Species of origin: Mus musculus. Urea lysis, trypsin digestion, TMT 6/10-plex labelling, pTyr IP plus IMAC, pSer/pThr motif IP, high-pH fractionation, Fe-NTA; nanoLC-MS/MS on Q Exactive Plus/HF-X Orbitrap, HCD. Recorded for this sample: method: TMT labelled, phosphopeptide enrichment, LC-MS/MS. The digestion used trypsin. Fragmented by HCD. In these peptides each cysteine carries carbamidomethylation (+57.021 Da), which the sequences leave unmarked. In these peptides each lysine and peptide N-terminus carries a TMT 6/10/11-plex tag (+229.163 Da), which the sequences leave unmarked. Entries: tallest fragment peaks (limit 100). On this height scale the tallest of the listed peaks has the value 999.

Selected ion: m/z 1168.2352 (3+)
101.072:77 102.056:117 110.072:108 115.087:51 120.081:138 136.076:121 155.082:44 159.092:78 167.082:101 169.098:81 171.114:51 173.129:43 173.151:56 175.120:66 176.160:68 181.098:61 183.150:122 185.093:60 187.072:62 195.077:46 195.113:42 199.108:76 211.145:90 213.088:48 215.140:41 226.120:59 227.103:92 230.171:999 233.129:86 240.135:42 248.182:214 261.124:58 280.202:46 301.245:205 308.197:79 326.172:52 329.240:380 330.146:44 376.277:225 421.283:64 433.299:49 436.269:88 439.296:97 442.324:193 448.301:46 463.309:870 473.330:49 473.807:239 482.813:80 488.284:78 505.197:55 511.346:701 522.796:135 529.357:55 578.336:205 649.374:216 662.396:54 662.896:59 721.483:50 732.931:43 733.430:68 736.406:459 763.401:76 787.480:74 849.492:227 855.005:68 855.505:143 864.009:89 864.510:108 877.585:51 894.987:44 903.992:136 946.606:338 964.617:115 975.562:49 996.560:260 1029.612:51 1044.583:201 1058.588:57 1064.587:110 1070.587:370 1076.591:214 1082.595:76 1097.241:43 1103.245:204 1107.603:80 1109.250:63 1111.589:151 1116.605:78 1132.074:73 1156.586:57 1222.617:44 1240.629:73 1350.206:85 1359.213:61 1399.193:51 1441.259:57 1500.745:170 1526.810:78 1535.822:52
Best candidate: VLS(ph)PLRS(ph)PPLLGSES(ph)PYEDFLSADSK
Reliability: highly likely
Lower-ranked matches: VLS(ph)PLRS(ph)PPLLGS(ph)ESPYEDFLSADSK, less likely
Precursor error: +8.8 ppm
Explained intensity: 58%
Bond coverage: 13 of 25
From protein: Microtubule-associated protein 1B (Map1b, P14873)
Protein's organism: Mus musculus
Precursor neutral mass: 3501.684 Da
Order taken from the database: S3-R6, S7-S15, P16-Y17
Interpreted peaks, taking the likeliest candidate:
102.056 → imm E
120.081 → imm F
136.076 → imm Y
171.114 → internal LG
183.150 → internal PL-CO
187.072 → internal AD
195.113 → internal PP
211.145 → internal PL
230.171 → whole tag
233.129 → internal PY-CO
261.124 → internal PY
301.245 → a1
308.197 → internal PPL
329.240 → b1
376.277 → y1
421.283 → internal PPLL
439.296 → b6-H3PO4++
442.324 → b2
463.309 → y2
488.284 → b6++
505.197 → internal PYED
511.346 → b3-H3PO4
522.796 → b7-H3PO4++
578.336 → y3
649.374 → y4
721.483 → b5-H3PO4
732.931 → b11-H3PO4++
733.430 → b11-H3PO4++ M+1
736.406 → y5
849.492 → y6
877.585 → b6-H3PO4
975.562 → b6
996.560 → y7
1044.583 → b7-H3PO4
1111.589 → y8
1132.074 → y19-H3PO4++
1222.617 → y9-H2O
1240.629 → y9
1500.745 → y11